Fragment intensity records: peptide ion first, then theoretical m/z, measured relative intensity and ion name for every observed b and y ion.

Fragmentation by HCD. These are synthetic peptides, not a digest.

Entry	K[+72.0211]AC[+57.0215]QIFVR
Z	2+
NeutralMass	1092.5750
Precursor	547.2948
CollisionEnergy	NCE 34
|Mass|RelativeIntensity|ion|
|:-:|:-:|:-:|
|175.119|812|y1|
|272.160|657|b2|
|274.187|311|y2|
|421.256|1000|y3|
|534.340|768|y4|
|662.398|872|y5|
|673.334|14|b5|

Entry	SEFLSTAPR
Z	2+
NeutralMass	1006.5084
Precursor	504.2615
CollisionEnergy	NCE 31
|Mass|RelativeIntensity|ion|
|:-:|:-:|:-:|
|175.119|151|y1|
|217.082|186|b2|
|272.172|24|y2|
|343.209|18|y3|
|364.150|61|b3|
|396.224|3|y7(2+)|
|444.257|61|y4|
|477.234|3|b4|
|531.289|484|y5|
|644.373|1000|y6|
|665.314|39|b6|
|791.441|114|y7|

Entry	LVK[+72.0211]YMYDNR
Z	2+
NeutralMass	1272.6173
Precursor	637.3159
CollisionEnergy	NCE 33
|Mass|RelativeIntensity|ion|
|:-:|:-:|:-:|
|175.119|132|y1|
|213.160|105|b2|
|289.162|527|y2|
|404.189|62|y3|
|413.276|232|b3|
|531.240|41|y7(2+)|
|567.252|212|y4|
|576.339|19|b4|
|580.774|10|y8(2+)|
|698.293|554|y5|
|861.356|1000|y6|
|1061.472|850|y7|
|1160.541|58|y8|

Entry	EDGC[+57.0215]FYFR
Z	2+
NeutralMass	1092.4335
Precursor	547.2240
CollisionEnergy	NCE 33
|Mass|RelativeIntensity|ion|
|:-:|:-:|:-:|
|175.119|665|y1|
|245.077|60|b2|
|322.187|521|y2|
|396.679|21|y5(2+)|
|485.251|834|y3|
|632.319|1000|y4|
|792.350|155|y5|
|849.371|495|y6|
|964.398|120|y7|

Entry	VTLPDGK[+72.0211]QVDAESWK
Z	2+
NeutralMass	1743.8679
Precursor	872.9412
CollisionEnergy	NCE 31
|Mass|RelativeIntensity|ion|
|:-:|:-:|:-:|
|147.113|551|y1|
|201.123|851|b2|
|314.207|146|b3|
|333.192|401|y2|
|411.260|172|b4|
|420.224|580|y3|
|563.293|85|b10(2+)|
|581.791|66|y9(2+)|
|583.309|482|b6|
|620.304|114|y5|
|663.333|15|b12(2+)|
|716.341|1000|y12(2+)|
|735.331|353|y6|
|772.883|319|y13(2+)|
|783.425|595|b7|
|823.407|31|y14(2+)|
|834.399|378|y7|
|962.458|665|y8|
|1010.552|52|b9|
|1219.595|142|y10|
|1334.622|45|y11|
|1431.675|432|y12|